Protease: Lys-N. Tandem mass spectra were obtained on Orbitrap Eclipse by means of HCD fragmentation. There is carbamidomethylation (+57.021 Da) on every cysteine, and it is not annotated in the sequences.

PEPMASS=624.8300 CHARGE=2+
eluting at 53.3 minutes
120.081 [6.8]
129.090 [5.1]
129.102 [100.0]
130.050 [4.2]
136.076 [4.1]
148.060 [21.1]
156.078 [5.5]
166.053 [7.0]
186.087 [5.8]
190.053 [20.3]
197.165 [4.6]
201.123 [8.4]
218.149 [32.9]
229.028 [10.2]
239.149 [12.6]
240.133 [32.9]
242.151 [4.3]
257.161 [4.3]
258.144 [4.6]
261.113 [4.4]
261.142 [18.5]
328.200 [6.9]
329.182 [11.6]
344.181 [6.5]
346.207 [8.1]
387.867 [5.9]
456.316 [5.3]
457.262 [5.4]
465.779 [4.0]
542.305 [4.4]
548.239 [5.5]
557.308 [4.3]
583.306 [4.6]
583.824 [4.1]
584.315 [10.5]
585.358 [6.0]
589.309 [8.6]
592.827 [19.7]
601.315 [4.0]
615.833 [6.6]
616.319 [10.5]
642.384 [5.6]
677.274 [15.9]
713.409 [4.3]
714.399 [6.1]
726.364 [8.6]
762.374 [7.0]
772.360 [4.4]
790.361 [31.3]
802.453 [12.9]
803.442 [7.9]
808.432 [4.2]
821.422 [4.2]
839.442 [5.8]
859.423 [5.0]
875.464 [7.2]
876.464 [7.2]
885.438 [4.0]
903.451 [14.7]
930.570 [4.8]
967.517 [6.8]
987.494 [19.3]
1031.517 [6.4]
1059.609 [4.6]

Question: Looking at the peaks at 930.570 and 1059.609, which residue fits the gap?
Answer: The step is 129.039; glutamate (E) has residue mass 129.043 and matches it.

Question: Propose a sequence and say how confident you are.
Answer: [Acetyl]-M[Oxidation]EKTELIQKA
Assignment confidence: 0.99

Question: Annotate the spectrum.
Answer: 218.149 [y2], 790.361 [b6], 190.053 [b1], 592.827 [p-CH4SO 2+], 677.274 [b5], 903.451 [b7], 802.453 [y7], 329.182 [y3-NH3], 616.319 [p-NH3 2+], 726.364 [b6-CH4SO], 201.123 [y2-NH3], 346.207 [y3], 615.833 [p-H2O 2+], 344.181 [internal TEL], 1031.517 [b8], 839.442 [b7-CH4SO], 548.239 [b4], 457.262 [internal TELI], 930.570 [y8], 1059.609 [y9], 772.360 [b6-H2O], 885.438 [b7-H2O], 465.779 [y8 2+]